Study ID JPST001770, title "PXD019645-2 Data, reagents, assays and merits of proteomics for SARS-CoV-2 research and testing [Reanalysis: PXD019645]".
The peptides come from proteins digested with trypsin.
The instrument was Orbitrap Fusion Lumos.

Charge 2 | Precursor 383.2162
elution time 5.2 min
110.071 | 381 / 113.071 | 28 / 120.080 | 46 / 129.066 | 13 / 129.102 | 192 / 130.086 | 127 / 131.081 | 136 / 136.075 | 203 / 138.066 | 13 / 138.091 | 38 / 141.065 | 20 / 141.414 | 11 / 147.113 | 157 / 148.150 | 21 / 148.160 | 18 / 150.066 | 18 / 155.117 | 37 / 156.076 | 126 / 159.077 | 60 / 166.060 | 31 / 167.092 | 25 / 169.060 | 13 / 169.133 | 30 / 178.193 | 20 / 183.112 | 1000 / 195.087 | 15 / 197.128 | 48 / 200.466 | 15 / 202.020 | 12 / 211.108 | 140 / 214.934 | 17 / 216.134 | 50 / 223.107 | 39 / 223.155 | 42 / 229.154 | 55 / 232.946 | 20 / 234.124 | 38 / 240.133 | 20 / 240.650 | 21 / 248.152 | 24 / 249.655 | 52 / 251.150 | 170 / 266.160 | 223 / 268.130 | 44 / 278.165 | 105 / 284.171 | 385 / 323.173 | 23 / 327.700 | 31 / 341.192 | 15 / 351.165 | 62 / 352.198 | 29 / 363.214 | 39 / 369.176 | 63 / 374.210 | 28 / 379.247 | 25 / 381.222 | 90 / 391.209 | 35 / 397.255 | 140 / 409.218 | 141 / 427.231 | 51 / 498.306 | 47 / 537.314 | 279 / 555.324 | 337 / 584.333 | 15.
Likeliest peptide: [Gln->pyro-Glu]-QVGTLHK - near certain
Modifications: cyclisation to pyroglutamate on the N-terminus | Molecular formula: C34H56N10O10 | Calculated mass: 764.4181 Da | Matched intensity: 78% | Cleavages seen: 6 of 6 | Observed mass: 764.418 Da | Residues whose order the peaks leave open: none
Identified fragments: 147.11 y1, 284.17 y2, 397.26 y3, 498.31 y4, 249.66 y4++, 555.32 y5, 278.17 y5++, 327.70 y6++, 211.11 b2, 268.13 b3, 369.18 b4, 129.10 y1-H2O, 130.09 y1-NH3, 266.16 y2-H2O, 379.25 y3-H2O, 240.65 y4-H2O++, 537.31 y5-H2O, 351.17 b4-H2O, 183.11 a2, 240.13 a3, 374.21 parent-H2O++, 131.08 internal GT-CO, 141.07 internal GT-H2O, 159.08 internal GT, 223.16 internal LH-CO, 251.15 internal LH, 352.20 internal TLH, 409.22 internal GTLH, 110.07 Imm-H